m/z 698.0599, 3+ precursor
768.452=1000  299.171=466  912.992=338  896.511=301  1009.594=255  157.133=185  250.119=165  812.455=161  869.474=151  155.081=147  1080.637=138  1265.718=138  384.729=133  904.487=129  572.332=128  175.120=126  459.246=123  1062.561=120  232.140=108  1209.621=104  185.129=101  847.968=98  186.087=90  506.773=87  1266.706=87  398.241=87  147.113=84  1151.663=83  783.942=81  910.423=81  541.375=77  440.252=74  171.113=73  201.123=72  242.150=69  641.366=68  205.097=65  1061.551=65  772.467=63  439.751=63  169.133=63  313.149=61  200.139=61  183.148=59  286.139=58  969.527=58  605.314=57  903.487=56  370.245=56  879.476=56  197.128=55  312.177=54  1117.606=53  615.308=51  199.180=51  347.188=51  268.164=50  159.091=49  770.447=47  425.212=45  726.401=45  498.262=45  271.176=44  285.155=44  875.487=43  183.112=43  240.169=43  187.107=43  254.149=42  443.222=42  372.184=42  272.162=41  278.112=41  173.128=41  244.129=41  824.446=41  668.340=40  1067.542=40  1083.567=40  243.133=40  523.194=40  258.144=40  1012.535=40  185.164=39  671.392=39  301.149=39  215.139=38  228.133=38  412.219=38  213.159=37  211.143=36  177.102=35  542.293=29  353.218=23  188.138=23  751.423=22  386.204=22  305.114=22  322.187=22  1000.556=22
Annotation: y1 +R = 175.120, y2 +H = 312.177, y3 +F = 459.246, y4 +I = 572.332, y5 +V = 671.392, y6 +P = 768.452, y6++ = 384.729, y7 +Q = 896.511, y8 +L = 1009.594, y9 +A = 1080.637, y10 +A = 1151.663, y11 +N = 1265.718, y13++ +SV = 726.401, y16++ +SGV = 847.968, b2 +LG = 171.113, b3 +Q = 299.171, b4 +V = 398.241, b6 +SG = 542.293, b7 +V = 641.366, b11 = 1012.535, b12 +A = 1083.567, y6-NH3 = 751.423, y7-NH3 = 879.476, y7-NH3++ = 440.252, a3 = 271.176, a4 = 370.245, internal AL-CO = 157.133, internal PV-CO = 169.133, internal AL = 185.129, internal VI-CO = 185.164, internal GQ = 186.087, internal VS = 187.107, internal PV = 197.128, internal QV-CO = 200.139, internal VI = 213.159, internal QV = 228.133, internal LQ = 242.150, internal VSG = 244.129, internal GQV = 285.155, internal SVN = 301.149
Suggested sequence: LGQVSGVSVNAALQPVIFHR
Estimated confidence: firm
Monoisotopic mass: 2091.1589 Da
Mass error: -0.5 ppm
Intensity explained: 54%
Taxon: Psylliodes chrysocephalus
Measured neutral mass: 2091.158 Da
Residues the ladder does not order: L1-G2, S5-G6, S8-V9

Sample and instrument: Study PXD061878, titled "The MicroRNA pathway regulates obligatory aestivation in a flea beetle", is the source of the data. Biological source: Psylliodes chrysocephalus. Recorded for this sample: material: whole body, adult females (pool of 4). Peptides were generated by digestion with trypsin. Peptides were fragmented with HCD and the spectra were recorded on Q Exactive.